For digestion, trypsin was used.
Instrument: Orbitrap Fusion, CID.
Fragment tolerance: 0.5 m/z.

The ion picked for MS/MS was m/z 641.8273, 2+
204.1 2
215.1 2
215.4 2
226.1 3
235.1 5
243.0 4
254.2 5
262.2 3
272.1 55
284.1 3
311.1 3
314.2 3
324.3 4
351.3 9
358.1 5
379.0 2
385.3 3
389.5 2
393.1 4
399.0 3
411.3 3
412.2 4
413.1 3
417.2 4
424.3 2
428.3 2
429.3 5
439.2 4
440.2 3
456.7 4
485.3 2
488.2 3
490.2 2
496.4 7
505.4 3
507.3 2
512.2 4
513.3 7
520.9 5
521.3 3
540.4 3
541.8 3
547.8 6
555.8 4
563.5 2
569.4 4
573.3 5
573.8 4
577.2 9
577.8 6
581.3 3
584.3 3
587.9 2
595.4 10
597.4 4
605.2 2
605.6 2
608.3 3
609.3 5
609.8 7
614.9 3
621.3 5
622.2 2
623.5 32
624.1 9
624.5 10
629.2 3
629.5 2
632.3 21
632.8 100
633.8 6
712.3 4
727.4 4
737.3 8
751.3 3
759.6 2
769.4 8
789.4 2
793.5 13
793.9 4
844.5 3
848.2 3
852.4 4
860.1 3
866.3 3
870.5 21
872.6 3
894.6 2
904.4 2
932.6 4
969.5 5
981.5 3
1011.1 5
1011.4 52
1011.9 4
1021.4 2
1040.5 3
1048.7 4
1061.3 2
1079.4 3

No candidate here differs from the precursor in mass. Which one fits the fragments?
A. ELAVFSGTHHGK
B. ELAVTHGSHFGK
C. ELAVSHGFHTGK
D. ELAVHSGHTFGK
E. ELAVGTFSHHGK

Candidate B: ELAVTHGSHFGK. Match counts for b and y ions: 12 for A, 18 for B, 13 for C, 14 for D and 13 for E.

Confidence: very high, 99%
Peaks accounted for:
precursor-H2O++: 632.8
y(6): 632.3
y(8): 870.5
y(11)++: 577.2
y(3): 351.3
y(7): 769.4
b(5)-H2O: 496.4
y(9): 969.5
y(8)-H2O: 852.4
b(9): 932.6
b(3): 314.2
y(4): 488.2
y(10): 1040.5
y(2): 204.1